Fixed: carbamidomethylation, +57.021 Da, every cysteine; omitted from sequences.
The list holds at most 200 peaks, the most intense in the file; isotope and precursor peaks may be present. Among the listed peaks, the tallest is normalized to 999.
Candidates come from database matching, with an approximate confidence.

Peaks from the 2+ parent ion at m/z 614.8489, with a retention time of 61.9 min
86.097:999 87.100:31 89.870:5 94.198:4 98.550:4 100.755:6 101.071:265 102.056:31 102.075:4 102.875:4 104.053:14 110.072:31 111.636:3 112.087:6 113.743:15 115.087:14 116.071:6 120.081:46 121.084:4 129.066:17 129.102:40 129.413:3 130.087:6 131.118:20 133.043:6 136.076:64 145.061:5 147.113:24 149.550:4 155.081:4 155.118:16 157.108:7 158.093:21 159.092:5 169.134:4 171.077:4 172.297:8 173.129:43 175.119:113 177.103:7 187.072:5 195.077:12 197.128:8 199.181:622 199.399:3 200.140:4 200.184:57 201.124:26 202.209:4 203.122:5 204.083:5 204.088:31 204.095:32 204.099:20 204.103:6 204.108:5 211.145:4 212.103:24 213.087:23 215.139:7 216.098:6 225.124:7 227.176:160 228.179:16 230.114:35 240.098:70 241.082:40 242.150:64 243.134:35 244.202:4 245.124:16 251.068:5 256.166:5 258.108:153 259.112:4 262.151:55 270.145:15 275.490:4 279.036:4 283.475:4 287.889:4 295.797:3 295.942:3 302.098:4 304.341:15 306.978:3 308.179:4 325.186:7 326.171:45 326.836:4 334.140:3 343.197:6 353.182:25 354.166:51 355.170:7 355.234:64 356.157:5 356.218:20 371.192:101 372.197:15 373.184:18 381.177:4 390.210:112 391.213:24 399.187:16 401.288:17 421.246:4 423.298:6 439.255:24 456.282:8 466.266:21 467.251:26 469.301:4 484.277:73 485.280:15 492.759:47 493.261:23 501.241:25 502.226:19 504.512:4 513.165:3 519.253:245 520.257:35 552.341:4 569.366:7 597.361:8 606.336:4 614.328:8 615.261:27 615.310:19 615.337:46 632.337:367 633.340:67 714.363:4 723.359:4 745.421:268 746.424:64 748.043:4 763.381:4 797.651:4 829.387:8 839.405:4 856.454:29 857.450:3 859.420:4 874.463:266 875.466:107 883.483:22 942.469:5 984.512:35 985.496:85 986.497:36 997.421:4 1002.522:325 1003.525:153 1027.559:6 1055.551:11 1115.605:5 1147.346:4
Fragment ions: 175.119 -> y1, 262.151 -> y2, 390.210 -> y3, 519.253 -> y4, 632.337 -> y5, 745.421 -> y6, 874.463 -> y7, 1002.522 -> y8, 1115.605 -> y9, 227.176 -> b2, 355.234 -> b3, 484.277 -> b4, 597.361 -> b5, 157.108 -> y1-H2O, 158.093 -> y1-NH3, 245.124 -> y2-NH3, 372.197 -> y3-H2O, 373.184 -> y3-NH3, 501.241 -> y4-H2O, 502.226 -> y4-NH3, 856.454 -> y7-H2O, 984.512 -> y8-H2O, 985.496 -> y8-NH3, 492.759 -> y8-H2O++, 466.266 -> b4-H2O, 467.251 -> b4-NH3, 199.181 -> a2, 456.282 -> a4, 569.366 -> a5, 606.336 -> precursor-NH3++, 215.139 -> internal EI-CO, 216.098 -> internal QS, 225.124 -> internal EI-H2O, 230.114 -> internal QE-CO, 240.098 -> internal QE-H2O, 242.150 -> internal IQ, 243.134 -> internal EI, 258.108 -> internal QE, 353.182 -> internal IQE-H2O, 356.218 -> internal EII, 371.192 -> internal IQE, 86.097 -> immonium L/I, 101.071 -> immonium Q, 102.056 -> immonium E, 112.087 -> immonium R-NH3, 87.100 -> immonium L/I iso1, 102.075 -> immonium Q iso1, 200.184 -> a2 iso1, 228.179 -> b2 iso1, 259.112 -> internal QE iso1, 391.213 -> y3 iso1, 485.280 -> b4 iso1, 493.261 -> y8-H2O++ iso1, 520.257 -> y4 iso1, 633.340 -> y5 iso1, 746.424 -> y6 iso1, 857.450 -> y7-H2O iso1, 875.466 -> y7 iso1, 986.497 -> y8-NH3 iso1, 1003.525 -> y8 iso1
Match: LIQEIIEQSR
Chance of being right: 99%
Modified residues: none
Molecular formula: C53H93N15O18
Calculated monoisotopic mass: 1227.6823 Da
Explained intensity: 83%
Bonds covered: 9 of 9
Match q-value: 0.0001
Observed mass: 1227.683 Da
Order taken from the database: none

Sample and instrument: Digestion of the proteins employed trypsin. The measurements were made on Q Exactive.